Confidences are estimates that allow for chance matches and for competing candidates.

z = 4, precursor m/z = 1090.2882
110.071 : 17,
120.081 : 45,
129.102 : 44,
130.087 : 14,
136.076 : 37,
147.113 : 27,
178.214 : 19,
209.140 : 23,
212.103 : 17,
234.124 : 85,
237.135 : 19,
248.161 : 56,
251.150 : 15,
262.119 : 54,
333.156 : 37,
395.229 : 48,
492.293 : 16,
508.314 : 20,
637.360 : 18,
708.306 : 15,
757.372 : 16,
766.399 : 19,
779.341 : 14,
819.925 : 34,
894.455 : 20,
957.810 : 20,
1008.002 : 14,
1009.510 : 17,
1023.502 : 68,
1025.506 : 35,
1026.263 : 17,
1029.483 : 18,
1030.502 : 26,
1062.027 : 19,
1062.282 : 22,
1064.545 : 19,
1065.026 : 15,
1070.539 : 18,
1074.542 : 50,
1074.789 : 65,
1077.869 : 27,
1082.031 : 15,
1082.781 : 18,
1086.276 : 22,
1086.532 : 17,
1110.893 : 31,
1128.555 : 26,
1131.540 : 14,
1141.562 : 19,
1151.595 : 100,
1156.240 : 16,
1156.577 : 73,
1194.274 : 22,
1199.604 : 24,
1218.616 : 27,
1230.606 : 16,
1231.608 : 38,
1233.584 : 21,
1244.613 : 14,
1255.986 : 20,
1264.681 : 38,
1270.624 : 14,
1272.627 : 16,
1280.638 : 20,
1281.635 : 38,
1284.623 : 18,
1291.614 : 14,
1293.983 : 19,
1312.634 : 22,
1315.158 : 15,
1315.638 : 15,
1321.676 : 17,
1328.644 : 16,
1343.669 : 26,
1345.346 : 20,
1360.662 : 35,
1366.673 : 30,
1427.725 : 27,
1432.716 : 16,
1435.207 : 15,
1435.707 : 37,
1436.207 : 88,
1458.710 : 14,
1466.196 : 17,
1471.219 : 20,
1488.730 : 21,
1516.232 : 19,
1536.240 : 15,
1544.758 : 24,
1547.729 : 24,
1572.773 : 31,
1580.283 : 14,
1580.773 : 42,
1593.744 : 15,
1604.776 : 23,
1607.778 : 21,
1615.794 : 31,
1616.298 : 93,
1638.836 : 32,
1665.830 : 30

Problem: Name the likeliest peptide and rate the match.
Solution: NFAM[+15.9949]DLALHVAAFAPVYLRNDDVC[+57.0215]PNYIKEQEEIFTK
How sure: firm

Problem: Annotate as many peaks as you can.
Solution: y1 at 147.113 | y2 at 248.161 | y3 at 395.229 | y4 at 508.314 | y5 at 637.360 | y6 at 766.399 | y7 at 894.455 | y8 at 1023.502 | y9 at 1151.595 | y10 at 1264.681 | y13 at 1638.836 | y13 2+ at 819.925 | y23 2+ at 1435.707 | y24 2+ at 1471.219 | y25 2+ at 1544.758 | y26 2+ at 1580.283 | y27 2+ at 1615.794 | y29 3+ at 1156.240 | b2 at 262.119 | b3 at 333.156 | b6 at 708.306 | b7 at 779.341 | b9 at 1029.483 | b10 at 1128.555 | b12 at 1270.624 | b14 at 1488.730 | b23 2+ at 1280.638 | b24 2+ at 1360.662 | b26 2+ at 1466.196 | b27 2+ at 1547.729 | y1-H2O at 129.102 | y1-NH3 at 130.087 | y21-H2O 2+ at 1328.644 | y25-NH3 2+ at 1536.240 | b10-CH4SO at 1064.545 | a2 at 234.124 | int. HV-CO at 209.140 | int. PN at 212.103 | int. HV at 237.135 | int. LH at 251.150 | imm. H at 110.071 | imm. F at 120.081 | imm. Y at 136.076 | y23 2+ isotope at 1436.207 | y26 2+ isotope at 1580.773 | y27 2+ isotope at 1616.298

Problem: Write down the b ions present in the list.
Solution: b2, b3, b6, b7, b9, b10, b12, b14, b23, b24, b26 and b27.